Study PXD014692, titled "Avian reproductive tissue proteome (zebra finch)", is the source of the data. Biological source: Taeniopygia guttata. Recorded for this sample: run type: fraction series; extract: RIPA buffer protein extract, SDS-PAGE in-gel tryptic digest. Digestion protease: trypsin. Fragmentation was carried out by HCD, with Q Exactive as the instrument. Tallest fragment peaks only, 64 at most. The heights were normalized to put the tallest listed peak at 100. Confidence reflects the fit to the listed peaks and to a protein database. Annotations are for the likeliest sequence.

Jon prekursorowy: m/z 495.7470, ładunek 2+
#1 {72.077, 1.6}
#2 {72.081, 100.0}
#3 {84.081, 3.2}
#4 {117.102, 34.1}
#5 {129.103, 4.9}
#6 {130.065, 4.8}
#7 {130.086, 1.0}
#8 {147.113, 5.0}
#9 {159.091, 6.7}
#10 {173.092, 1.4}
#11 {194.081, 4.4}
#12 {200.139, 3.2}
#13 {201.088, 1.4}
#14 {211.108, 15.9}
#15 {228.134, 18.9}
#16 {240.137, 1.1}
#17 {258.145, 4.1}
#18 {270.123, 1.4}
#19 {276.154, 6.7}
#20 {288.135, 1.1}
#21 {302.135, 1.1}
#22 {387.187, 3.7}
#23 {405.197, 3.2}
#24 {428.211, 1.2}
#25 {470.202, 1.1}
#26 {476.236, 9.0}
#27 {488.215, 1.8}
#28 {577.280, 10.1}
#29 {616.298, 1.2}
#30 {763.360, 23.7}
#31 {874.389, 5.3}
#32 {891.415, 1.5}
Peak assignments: 147.113 (y1 +K); 276.154 (y2 +E); 405.197 (y3 +E); 476.236 (y4 +A); 577.280 (y5 +T); 763.360 (y6 +W); 891.415 (y7 +Q); 228.134 (b2 +VQ); 129.103 (y1-H2O); 130.086 (y1-NH3); 258.145 (y2-H2O); 387.187 (y3-H2O); 874.389 (y7-NH3); 211.108 (b2-NH3); 200.139 (a2); 173.092 (int. TA); 201.088 (int. AE); 270.123 (int. WT-H2O); 288.135 (int. WT); 302.135 (int. TAE); 488.215 (int. WTAE); 72.081 (immonium V); 84.081 (immonium K-NH3); 159.091 (immonium W)
Possible peptides:
1. VQWTAEEK, 0.99
Modified residues: none; Precursor mass error: -2.4 ppm; Share of listed intensity explained: 83%; Bonds covered: 7 of 7; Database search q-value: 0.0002